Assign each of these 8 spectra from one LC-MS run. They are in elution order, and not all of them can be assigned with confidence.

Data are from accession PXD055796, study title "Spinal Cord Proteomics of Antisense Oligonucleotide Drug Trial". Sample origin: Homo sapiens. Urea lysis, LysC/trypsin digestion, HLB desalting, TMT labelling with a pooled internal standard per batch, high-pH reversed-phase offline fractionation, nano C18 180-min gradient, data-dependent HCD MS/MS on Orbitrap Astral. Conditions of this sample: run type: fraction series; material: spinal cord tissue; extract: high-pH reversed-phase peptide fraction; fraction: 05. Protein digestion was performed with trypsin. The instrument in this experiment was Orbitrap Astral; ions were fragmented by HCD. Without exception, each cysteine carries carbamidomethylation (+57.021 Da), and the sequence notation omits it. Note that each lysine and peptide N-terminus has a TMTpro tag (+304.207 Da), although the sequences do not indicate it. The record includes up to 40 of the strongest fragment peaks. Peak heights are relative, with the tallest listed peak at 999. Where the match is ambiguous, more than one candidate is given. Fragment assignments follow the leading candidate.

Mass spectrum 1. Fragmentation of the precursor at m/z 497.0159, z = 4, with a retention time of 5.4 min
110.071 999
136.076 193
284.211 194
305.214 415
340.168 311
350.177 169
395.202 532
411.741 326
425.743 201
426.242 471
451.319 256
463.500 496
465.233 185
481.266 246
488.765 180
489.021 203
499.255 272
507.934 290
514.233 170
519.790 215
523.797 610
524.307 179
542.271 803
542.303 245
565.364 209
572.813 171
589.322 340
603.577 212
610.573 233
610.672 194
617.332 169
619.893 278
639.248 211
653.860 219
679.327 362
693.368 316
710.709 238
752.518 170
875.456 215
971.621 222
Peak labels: y3 at 395.202 | y4 at 542.271 | y5 at 679.327 | y5(2+) at 340.168 | y7 at 875.456 | b4(2+) at 425.743 | b5(2+) at 499.255 | b8(2+) at 653.860 | Imm-H at 110.071 | Imm-Y at 136.076 | tag ion at 305.214
Possible peptides: {"RPEYM(ox)LPVHFYGR": "98%"}

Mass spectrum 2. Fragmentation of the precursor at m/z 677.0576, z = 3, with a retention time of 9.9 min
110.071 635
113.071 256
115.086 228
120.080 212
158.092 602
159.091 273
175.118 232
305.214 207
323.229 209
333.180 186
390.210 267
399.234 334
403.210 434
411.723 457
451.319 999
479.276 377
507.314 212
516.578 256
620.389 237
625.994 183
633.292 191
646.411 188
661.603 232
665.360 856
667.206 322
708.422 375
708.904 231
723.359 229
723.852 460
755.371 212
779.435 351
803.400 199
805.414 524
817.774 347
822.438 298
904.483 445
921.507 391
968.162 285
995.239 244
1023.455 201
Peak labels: no ion series assigned
Possible peptides: unidentified

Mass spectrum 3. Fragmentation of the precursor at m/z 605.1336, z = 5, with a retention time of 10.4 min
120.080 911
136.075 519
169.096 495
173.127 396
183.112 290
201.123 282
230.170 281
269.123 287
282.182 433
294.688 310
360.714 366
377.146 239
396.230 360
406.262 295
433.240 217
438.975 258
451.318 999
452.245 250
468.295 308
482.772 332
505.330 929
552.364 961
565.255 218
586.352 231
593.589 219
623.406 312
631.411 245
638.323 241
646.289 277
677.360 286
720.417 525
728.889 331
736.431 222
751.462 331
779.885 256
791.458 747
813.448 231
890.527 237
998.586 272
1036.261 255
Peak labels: y1 at 451.318 | y2 at 552.364 | y3 at 623.406 | y4 at 751.462 | b1 at 406.262 | b2 at 505.330 | b4 at 720.417 | b5 at 791.458 | b6 at 890.527 | PA internal at 169.096 | VT-28 internal at 173.127 | VT-18 internal at 183.112 | VT internal at 201.123 | Imm-F at 120.080 | Imm-Y at 136.075
Possible peptides: {"TVTNAVVTVPAYFN(deam)DSQRQATK picked at isotope +2": "60%", "TVTNAVVTVPAYFNDSQ(deam)RQATK picked at isotope +2": "20%", "TVTNAVVTVPAYFNDSQRQ(deam)ATK picked at isotope +2": "5%"}

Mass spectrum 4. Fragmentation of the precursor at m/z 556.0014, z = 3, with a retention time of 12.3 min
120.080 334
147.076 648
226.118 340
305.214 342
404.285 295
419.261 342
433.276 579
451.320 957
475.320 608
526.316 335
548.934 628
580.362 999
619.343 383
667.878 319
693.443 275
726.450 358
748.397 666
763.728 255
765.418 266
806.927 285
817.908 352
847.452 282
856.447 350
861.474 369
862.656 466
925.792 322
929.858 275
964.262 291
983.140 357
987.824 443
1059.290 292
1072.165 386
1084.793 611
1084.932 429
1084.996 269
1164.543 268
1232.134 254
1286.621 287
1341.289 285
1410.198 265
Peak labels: y1 at 147.076 | b1 at 404.285 | b2 at 475.320 | b5 at 726.450 | tag ion at 305.214
Possible peptides: {"VAPPGLTQIPQIQ": "45%"}

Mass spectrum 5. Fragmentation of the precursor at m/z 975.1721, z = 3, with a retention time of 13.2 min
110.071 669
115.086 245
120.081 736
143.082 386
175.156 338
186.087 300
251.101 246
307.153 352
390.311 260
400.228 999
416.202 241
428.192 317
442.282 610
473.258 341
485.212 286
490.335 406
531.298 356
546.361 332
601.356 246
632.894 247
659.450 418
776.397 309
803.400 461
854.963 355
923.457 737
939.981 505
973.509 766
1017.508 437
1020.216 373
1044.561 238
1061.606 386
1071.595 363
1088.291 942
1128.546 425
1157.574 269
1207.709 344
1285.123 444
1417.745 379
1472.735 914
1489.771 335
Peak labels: y8 at 1017.508 | b2 at 546.361 | b3 at 659.450 | b6 at 1061.606 | y15-17(2+) at 923.457 | a1 at 390.311 | Imm-F at 120.081
Possible peptides: {"LQIWDTAGQ(deam)ERFRSITQSYYR": "65%", "LQIWDTAGQERFRSITQ(deam)SYYR": "5%"}

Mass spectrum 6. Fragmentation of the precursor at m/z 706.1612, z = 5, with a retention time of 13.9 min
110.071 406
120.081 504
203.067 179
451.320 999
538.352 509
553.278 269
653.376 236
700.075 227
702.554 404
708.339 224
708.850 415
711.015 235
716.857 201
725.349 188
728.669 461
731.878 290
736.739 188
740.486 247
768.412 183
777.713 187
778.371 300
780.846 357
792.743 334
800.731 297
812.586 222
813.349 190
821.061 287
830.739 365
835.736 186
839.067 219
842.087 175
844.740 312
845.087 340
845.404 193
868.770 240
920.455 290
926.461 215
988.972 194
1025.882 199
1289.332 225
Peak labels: y1 at 451.320 | y2 at 538.352 | y3 at 653.376 | y4 at 768.412 | b7(2+) at 553.278 | b9(2+) at 708.339 | b17(3+) at 777.713 | b14-17(2+) at 988.972 | Imm-H at 110.071 | Imm-F at 120.081
Possible peptides: {"TRPDGNCFYRAFGFSHLEALLDDSK picked at isotope +2": "40%", "TRPDGN(deam)CFYRAFGFSHLEALLDDSK picked at isotope +1": "40%"}
The 1 Da shift has two readings: isotope or deamidation.

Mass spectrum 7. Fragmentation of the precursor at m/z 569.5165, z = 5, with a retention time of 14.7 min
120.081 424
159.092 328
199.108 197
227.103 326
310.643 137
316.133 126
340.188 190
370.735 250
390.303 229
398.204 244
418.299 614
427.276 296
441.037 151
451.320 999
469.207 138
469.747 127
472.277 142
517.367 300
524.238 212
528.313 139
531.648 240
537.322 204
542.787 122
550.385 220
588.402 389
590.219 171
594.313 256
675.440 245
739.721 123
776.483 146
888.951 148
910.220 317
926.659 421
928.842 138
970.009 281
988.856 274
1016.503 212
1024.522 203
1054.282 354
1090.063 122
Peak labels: y1 at 451.320 | y2 at 550.385 | b1 at 418.299 | b2 at 517.367 | b3 at 588.402 | b4 at 675.440 | b5 at 776.483 | a1 at 390.303 | PEL internal at 340.188 | Imm-F at 120.081 | Imm-W at 159.092
Possible peptides: {"IVASTLSNPELFEEWTGNVK picked at isotope +1": "90%"}

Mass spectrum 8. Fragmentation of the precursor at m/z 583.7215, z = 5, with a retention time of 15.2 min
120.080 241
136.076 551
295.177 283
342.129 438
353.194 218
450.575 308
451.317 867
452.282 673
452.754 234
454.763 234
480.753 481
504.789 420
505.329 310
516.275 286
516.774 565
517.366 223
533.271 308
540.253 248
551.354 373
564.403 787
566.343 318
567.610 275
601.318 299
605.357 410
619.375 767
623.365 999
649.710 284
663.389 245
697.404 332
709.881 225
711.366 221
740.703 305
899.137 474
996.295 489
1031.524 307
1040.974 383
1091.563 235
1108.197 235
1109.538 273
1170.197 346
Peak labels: y1 at 451.317 | y2 at 566.343 | y3 at 623.365 | b2 at 505.329 | b3 at 619.375 | b7 at 1031.524 | y3-18 at 605.357 | PDE internal at 342.129 | Imm-Y at 136.076
Possible peptides: {"SINPDEAVAYGAAVQAAILMGDK picked at isotope +2": "90%"}